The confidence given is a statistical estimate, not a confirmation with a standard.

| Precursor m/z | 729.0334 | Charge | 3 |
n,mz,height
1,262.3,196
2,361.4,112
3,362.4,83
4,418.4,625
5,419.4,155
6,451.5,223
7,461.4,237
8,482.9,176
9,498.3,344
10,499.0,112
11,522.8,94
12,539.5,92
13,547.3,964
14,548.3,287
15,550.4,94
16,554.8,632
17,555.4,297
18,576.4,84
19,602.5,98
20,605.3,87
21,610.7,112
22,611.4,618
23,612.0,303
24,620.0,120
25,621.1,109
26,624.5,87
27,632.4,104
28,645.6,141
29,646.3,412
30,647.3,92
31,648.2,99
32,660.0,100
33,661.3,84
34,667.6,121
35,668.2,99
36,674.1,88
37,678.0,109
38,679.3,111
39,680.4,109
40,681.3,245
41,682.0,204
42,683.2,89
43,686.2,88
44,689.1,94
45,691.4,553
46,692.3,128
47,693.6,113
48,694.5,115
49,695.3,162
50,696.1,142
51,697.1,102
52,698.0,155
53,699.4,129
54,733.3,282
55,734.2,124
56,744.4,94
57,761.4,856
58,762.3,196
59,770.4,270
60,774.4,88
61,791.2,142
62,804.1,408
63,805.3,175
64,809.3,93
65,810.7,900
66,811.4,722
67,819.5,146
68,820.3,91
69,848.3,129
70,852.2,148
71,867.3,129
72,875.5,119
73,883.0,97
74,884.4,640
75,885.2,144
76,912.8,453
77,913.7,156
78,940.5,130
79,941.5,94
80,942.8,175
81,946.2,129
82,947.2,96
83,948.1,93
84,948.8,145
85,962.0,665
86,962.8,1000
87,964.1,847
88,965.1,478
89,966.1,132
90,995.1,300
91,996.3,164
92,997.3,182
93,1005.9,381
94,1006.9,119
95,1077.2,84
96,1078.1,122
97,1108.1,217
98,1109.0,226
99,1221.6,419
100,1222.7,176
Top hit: (+304.21)-GVDSQGM(+15.99)LLC(+57.02)ASVEGVSR
Match confidence: firm, 99%
PTMs: an iTRAQ 8-plex tag on the N-terminus, oxidation on M7 and carbamidomethylation on C10; Monoisotopic mass: 2184.0822 Da; Backbone bonds with an ion: 12 of 17; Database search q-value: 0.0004; Residues whose order the peaks leave open: G1-D3, S4-Q5, M7-L8, G15-V16
Ion assignments: 418.4 y4, 419.4 y4 M+1, 482.9 y9 2+, 539.5 y10 2+, 547.3 y5, 576.4 b3, 611.4 b9 2+, 646.3 y6, 647.3 y6 M+1, 691.4 b10 2+, 698.0 y13 2+, 733.3 y7, 734.2 y7 M+1, 761.4 b12-H2O 2+ or y14 2+, 770.4 b12 2+, 791.2 b5, 804.1 y8, 848.3 b6, 884.4 b14 2+, 912.8 b15 2+ or y17 2+, 962.8 b16 2+, 1005.9 b17 2+, 1221.6 b9, 1222.7 b9 M+1

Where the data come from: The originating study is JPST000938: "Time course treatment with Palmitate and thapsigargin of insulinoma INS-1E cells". Organism: Rattus rattus. Recorded for this sample: material: INS-1E insulinoma cells; strain: INS-1E. Proteins were cut into peptides with trypsin. The instrument was LTQ Orbitrap Velos, and the fragmentation method was CID. Fragment m/z values are accurate only to about 0.5.